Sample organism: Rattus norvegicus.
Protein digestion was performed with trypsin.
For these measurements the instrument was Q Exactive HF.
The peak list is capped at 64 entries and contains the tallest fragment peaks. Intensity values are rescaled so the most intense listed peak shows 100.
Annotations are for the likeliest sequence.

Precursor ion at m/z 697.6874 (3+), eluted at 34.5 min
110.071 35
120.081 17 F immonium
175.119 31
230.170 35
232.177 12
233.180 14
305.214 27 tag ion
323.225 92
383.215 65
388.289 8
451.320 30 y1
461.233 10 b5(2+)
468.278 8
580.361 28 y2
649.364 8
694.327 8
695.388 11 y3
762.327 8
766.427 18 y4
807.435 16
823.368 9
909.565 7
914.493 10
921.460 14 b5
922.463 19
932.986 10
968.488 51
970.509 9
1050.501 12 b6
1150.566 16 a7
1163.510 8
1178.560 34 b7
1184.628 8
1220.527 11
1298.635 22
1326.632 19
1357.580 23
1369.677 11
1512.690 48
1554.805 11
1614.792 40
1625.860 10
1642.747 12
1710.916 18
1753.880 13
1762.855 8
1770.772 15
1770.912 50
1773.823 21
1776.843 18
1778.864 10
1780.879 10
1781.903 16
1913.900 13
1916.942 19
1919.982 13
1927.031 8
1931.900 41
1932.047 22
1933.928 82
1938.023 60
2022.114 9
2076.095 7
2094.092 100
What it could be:
#1 [+304.2071]-ERTDDEQFADEK[+304.2071], probability 90%
PTMs: a TMTpro tag on the N-terminus and a TMTpro tag on K12
Molecular formula: C76[13C]14H141N19[15N]4O33
Calculated mass: 2090.0413 Da
Precursor error: -0.5 ppm
Matched intensity: 15%
Protein's organism: Rattus norvegicus
Measured neutral mass: 2090.040 Da